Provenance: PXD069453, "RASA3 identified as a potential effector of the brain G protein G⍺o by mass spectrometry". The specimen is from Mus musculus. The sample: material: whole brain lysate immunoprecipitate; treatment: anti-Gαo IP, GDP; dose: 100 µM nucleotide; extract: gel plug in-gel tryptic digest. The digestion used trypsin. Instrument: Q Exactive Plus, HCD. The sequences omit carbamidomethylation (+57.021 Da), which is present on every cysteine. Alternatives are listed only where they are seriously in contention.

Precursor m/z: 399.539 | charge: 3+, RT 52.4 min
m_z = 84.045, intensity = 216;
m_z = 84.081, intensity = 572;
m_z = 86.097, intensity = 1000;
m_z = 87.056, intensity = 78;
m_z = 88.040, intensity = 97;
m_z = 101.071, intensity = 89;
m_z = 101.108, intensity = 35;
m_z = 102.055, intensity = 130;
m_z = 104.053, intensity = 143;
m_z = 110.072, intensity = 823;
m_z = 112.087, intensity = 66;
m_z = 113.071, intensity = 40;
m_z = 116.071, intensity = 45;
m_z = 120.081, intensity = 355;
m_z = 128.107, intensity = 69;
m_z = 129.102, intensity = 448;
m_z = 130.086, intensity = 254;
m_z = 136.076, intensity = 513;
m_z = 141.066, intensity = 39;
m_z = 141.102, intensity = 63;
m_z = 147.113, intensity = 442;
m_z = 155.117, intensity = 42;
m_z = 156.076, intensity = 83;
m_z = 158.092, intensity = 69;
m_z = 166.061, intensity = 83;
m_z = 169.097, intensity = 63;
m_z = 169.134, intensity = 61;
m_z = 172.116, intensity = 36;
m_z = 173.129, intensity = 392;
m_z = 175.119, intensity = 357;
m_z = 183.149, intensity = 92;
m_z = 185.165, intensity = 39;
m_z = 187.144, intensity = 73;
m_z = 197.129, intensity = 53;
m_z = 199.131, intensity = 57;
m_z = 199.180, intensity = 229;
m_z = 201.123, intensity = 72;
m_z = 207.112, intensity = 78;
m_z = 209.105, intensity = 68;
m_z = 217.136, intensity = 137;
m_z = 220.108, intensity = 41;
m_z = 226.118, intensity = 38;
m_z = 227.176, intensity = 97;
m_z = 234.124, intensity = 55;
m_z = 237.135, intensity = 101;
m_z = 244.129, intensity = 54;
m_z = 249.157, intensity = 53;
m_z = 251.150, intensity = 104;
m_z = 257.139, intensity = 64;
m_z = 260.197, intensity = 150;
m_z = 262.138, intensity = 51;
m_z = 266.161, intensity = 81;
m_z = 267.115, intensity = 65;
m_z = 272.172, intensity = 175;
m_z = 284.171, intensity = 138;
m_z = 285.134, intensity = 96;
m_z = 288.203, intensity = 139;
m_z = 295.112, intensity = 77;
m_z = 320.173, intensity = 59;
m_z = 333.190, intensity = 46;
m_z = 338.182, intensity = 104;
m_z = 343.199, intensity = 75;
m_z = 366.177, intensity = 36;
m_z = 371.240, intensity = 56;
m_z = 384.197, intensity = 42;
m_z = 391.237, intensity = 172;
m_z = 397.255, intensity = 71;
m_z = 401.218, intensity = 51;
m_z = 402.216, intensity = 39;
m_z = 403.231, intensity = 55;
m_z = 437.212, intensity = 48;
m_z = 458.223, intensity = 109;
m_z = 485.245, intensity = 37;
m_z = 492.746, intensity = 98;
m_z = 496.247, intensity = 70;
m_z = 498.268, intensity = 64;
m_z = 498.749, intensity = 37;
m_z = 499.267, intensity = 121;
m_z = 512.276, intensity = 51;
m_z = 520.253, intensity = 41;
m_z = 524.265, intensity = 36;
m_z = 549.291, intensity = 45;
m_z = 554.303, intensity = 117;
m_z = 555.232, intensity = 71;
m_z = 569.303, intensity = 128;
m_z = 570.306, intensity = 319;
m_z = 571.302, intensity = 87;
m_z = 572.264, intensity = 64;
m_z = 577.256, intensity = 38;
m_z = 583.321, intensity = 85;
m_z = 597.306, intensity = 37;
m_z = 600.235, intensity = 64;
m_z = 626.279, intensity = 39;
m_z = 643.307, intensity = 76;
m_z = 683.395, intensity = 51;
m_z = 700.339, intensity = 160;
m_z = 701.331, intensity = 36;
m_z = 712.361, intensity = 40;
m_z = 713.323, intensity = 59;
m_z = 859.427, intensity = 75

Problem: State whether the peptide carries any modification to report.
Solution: Nope.

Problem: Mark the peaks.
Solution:
84.045 → immonium E-H2O
84.081 → immonium K-NH3
86.097 → immonium L/I
88.040 → immonium D
101.108 → immonium K
102.055 → immonium E
110.072 → immonium H
120.081 → immonium F
129.102 → y1-H2O
130.086 → y1-NH3
147.113 → y1
173.129 → a2
199.131 → y3 2+
201.123 → b2
234.124 → b4-H2O 2+
266.161 → y2-H2O
284.171 → y2
320.173 → b3-H2O
338.182 → b3
366.177 → int. DLH
397.255 → y3
437.212 → int. ADLH
485.245 → b4
498.749 → y8 2+
583.321 → y5
712.361 → y6
859.427 → y7

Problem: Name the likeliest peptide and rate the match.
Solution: TVHFEADLHK
Confidence in the match: very strong

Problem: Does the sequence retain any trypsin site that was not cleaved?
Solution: None.

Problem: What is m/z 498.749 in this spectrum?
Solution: The m/z 498.749 peak is y8 2+, meaning the last 8 residues (HFEADLHK), charge 2+.

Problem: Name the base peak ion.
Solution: Ion: immonium L/I. m/z: 86.097. Corresponds to the immonium ion of leucine or isoleucine.